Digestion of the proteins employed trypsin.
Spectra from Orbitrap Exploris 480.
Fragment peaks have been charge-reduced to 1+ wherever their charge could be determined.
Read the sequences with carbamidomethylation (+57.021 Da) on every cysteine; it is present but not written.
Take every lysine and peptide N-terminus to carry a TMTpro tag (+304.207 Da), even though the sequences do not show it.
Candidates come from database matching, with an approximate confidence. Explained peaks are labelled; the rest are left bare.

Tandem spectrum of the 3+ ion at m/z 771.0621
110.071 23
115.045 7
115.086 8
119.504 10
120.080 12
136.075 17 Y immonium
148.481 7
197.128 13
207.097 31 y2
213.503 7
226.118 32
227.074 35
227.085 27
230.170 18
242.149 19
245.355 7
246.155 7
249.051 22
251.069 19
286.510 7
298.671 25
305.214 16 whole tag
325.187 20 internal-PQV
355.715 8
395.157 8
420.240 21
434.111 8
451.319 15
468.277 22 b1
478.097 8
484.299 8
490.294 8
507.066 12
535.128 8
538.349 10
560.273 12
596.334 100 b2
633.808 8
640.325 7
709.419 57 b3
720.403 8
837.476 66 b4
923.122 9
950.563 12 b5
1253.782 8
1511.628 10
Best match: YQLQISDSDGANPQVALTS (0.90)
Calculated mass: 2310.1664 Da; Backbone bonds with an ion: 6 of 18; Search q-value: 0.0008; Observed mass: 2310.164 Da; Peptide ends: one end was not made by the enzyme; Residues the ladder does not order: S6-L17, T18-S19